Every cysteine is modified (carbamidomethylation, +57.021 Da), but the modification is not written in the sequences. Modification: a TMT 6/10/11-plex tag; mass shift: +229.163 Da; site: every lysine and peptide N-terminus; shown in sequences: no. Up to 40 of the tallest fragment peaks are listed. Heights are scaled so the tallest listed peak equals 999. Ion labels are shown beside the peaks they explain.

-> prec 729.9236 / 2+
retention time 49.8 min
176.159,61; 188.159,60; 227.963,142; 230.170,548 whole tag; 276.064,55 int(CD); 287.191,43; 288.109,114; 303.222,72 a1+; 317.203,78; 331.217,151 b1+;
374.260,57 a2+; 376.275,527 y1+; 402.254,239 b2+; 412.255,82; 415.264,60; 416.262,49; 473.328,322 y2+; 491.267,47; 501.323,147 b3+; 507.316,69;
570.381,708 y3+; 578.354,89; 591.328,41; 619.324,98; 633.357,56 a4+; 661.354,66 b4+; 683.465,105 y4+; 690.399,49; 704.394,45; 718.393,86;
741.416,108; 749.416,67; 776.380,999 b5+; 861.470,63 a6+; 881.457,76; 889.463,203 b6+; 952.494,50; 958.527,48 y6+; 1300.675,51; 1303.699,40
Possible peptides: {"TAVCDIPPK": "firm, 99%"}
Mods: only the fixed ones
Elemental formula: C59[13C]8H113N13[15N]2O18S
Calculated monoisotopic mass: 1457.8318 Da
Precursor error: +0.6 ppm
Bonds covered: 8 of 8
Measured neutral mass: 1457.833 Da
Stretches of unproven order: none

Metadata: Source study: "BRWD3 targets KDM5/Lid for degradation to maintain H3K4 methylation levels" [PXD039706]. The sample was taken from Drosophila melanogaster. Recorded for this sample: material: embryos; time: 18-24 h after egg laying; extract: anti-HA immunoprecipitation; mixed conditions: BRWD3-HA IP and Oregon-R control IP, 3 replicates each. Proteins were subjected to digestion with trypsin. Mass spectrometer Orbitrap Fusion, fragmentation HCD.